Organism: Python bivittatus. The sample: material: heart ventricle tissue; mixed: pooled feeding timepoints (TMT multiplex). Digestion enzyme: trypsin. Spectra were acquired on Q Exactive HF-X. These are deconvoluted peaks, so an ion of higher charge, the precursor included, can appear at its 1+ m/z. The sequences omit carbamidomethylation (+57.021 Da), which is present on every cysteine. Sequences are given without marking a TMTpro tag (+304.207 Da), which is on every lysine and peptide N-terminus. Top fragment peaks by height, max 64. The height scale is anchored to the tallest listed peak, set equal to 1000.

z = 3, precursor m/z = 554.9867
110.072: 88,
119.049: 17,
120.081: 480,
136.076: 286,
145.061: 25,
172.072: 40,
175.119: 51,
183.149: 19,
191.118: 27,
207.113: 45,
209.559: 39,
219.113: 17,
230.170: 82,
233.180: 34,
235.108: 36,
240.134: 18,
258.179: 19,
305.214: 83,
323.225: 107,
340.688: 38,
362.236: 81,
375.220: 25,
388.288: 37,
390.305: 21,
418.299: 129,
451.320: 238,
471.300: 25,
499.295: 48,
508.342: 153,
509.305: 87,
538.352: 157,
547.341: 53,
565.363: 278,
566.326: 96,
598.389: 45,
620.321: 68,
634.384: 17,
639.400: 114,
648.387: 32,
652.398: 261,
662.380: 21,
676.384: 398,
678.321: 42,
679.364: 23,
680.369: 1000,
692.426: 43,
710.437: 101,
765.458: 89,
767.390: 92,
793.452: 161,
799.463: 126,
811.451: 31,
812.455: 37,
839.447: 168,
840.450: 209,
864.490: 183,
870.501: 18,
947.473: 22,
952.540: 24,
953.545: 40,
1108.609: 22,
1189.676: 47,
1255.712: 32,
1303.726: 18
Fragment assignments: b4+ (680.369) | immonium F (120.081) | y3+ (565.363) | y4+ (652.398) | y1+ (451.320) | b6+ (864.490) | b5+ (793.452) | y2+ (508.342) | y5+ (799.463) | b3+ (566.326) | a5+ (765.458) | b2+ (509.305) | cleaved tag (305.214) | b1+ (362.236) | internal FS-CO (207.113) | internal GN (172.072) | internal FS (235.108) | internal AF-CO (191.118) | internal SG (145.061) | y6+ (870.501) | internal AF (219.113) | y4-H2O+ (634.384)
Possible peptides: {"GFGNIAFSGGK": "99%"}
Theoretical neutral mass: 1661.9386 Da; Error: -0.2 ppm; Explained intensity: 55%; From protein: Fibrinogen beta chain (FGB, A0A9F2RBZ6); Residues: 310-320; Observed mass: 1661.938 Da; Stretches of unproven order: none